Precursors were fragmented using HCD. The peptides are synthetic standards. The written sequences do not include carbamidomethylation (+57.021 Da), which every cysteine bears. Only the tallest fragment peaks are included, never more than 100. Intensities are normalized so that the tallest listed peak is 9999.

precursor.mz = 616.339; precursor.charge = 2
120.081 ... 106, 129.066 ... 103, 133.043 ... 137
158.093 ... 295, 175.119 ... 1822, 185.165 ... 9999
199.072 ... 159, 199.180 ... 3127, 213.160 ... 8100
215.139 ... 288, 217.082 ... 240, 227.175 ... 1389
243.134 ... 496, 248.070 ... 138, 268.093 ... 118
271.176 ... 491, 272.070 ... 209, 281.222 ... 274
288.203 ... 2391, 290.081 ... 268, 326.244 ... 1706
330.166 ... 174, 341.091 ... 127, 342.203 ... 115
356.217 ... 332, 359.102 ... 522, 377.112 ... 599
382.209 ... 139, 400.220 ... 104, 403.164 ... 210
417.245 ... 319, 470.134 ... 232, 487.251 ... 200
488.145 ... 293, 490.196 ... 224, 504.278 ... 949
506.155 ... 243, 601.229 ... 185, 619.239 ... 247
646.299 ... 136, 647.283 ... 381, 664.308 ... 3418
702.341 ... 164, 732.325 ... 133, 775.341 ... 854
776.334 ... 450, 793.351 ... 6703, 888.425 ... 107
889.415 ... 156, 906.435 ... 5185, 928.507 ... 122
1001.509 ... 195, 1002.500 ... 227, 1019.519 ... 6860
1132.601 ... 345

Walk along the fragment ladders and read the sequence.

Neutral precursor mass: 1230.663 Da, from m/z 616.339 at charge 2+.

y ladder, read from the C-terminal end, beginning with water plus a proton (19.018):
y1 175.119: +156.101 = R
y2 288.203: +113.084 = L/I
y3 417.245: +129.042 = E
y4 504.278: +87.033 = S
y5 664.308: +160.030 = C(+57.02)
y6 793.351: +129.043 = E
y7 906.435: +113.084 = L/I
y8 1019.519: +113.084 = L/I
y9 1132.601: +113.082 = L/I
Going from the last y ion to the whole peptide (MH+): 99.07 = V

Series: b; read from: N-terminus; start: a proton (1.007):
b2 213.160: +212.153 = a mass that would fit L/I + V
b3 326.244: +113.084 = L/I

VILIECSELR is the matched peptide, and its calculated mass is 1230.664 Da. Telling L from I takes more than these masses.

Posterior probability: 99%
Ion assignments:
175.119 y1
288.203 y2
417.245 y3
504.278 y4
664.308 y5
793.351 y6
906.435 y7
1019.519 y8
1132.601 y9
213.160 b2
326.244 b3
158.093 y1-NH3
271.176 y2-NH3
400.220 y3-NH3
487.251 y4-NH3
646.299 y5-H2O
647.283 y5-NH3
775.341 y6-H2O
888.425 y7-H2O
889.415 y7-NH3
1001.509 y8-H2O
1002.500 y8-NH3
185.165 a2
199.072 int. SE-H2O
199.180 int. IL-CO
215.139 int. IE-CO
217.082 int. SE
227.175 int. IL
243.134 int. IE
248.070 int. CS
272.070 int. EC-H2O
290.081 int. EC
330.166 int. SEL
356.217 int. LIE
359.102 int. ECS-H2O
377.112 int. ECS
403.164 int. IEC
490.196 int. IECS
506.155 int. ECSE
133.043 imm(C(cam))